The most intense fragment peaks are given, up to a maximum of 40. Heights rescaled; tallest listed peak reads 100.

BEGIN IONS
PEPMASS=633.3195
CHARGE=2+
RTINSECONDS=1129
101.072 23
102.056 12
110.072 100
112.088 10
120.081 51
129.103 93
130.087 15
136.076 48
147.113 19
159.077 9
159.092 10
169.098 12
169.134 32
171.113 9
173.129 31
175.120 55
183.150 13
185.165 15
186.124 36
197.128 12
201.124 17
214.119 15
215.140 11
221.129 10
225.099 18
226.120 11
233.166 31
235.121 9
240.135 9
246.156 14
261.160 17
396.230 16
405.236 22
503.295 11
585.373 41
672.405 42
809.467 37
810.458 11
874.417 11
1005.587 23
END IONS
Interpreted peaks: 175.120 y1, 201.124 b2, 173.129 a2, 110.072 imm H, 112.088 imm R-NH3, 120.081 imm F, 136.076 imm Y
First choice: SLTNHDFLYR
How sure: possible, 60%
Next best: another sequence or form [possible, 40%]
Measured neutral mass: 1264.624 Da
Probable second peptide in the scan: IFPVHSPIVTR, charge 2, m/z 633.37; its peaks: 261.160 b2, 585.373 y5, 672.405 y6, 809.467 y7, 1005.587 y9

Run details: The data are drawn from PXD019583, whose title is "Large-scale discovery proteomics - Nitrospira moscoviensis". Organism: Nitrospira moscoviensis. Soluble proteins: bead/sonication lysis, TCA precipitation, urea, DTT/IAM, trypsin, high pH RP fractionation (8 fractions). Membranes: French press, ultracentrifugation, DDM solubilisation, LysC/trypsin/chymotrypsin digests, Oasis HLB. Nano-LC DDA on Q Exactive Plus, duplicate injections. Conditions of this sample: strain: M-1; genome: NZ_CP011801.1; material: cells; medium: NOB mineral salts medium with nitrite; setting: membrane bioreactor, steady state; extract: membrane protein fraction (DDM solubilised). Digested with trypsin.